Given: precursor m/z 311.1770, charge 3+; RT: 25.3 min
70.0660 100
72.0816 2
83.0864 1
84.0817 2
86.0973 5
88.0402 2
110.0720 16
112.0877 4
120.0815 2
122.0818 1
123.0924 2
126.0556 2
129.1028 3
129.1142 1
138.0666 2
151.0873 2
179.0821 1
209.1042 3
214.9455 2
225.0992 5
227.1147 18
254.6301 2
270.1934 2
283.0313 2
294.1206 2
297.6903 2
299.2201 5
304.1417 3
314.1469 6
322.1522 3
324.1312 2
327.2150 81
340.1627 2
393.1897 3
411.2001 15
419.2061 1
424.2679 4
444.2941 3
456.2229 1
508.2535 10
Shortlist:
- RLGPPPSHA (prob. 0.99)
PTMs: none; Bond coverage: 6 of 8; Protein's organism: Homo sapiens; Measured neutral mass: 930.509 Da
Peak assignments: 227.1147 [y2] | 314.1469 [y3] | 411.2001 [y4] | 508.2535 [y5] | 254.6301 [y5²⁺] | 270.1934 [b2] | 327.2150 [b3] | 424.2679 [b4] | 209.1042 [y2-H2O] | 393.1897 [y4-H2O] | 129.1142 [a1] | 299.2201 [a3] | 225.0992 [SH internal] | 304.1417 [PSH-H2O internal] | 322.1522 [PSH internal] | 419.2061 [PPSH internal] | 70.0660 [Imm-P] | 86.0973 [Imm-L/I] | 110.0720 [Imm-H] | 112.0877 [Imm-R-NH3]

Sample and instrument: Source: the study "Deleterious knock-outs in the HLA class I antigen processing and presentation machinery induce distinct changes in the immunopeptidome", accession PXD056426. The sample is from Homo sapiens. Recorded for this sample: strain: HAP1; material: cultured cells; extract: HLA class I immunopeptides (W6/32 immunoprecipitation). Sample preparation did not include digestion with a protease. Spectra were recorded on Q Exactive HF using HCD fragmentation.